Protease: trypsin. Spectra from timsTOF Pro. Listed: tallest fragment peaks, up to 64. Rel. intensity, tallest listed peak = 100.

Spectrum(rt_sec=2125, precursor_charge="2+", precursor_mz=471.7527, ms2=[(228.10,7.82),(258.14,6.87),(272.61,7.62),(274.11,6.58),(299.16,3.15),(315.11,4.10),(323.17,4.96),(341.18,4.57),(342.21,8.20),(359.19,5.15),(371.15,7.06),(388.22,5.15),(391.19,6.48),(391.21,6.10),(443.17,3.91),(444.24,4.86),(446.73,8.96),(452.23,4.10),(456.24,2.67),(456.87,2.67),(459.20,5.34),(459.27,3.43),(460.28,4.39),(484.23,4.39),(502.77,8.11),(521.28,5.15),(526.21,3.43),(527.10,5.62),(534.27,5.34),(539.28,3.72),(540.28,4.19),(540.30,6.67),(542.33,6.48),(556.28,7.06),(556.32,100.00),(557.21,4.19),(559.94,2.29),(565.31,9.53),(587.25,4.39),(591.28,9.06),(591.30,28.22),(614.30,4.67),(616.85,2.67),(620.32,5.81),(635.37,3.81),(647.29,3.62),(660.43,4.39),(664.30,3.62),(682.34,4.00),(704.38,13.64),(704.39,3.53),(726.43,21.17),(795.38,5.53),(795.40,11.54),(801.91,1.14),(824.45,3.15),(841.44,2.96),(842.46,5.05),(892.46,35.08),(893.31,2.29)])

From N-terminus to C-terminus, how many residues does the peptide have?
9 residues in total.

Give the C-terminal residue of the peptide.
Arginine [R].

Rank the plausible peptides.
{"TDGIPNIGR": "98%"}

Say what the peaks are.
- b3, 274.11
- a5, 456.24
- y4, 459.27
- b5, 484.23
- y5, 556.32
- y7, 726.43
- y8, 841.44

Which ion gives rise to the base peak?
m/z: 556.32 | Ion: y5 | Description: the last 5 residues (PNIGR), charge 1+

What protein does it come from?
TonB-dependent receptor (BKM63_07530, A0A1J7CMA9), residues 717 to 725; number of other genes with the same peptide: 1.

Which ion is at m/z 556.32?
The peak at m/z 556.32 is the ion y5, which here means the last 5 residues (PNIGR), charge 1+.

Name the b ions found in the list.
b3 and b5.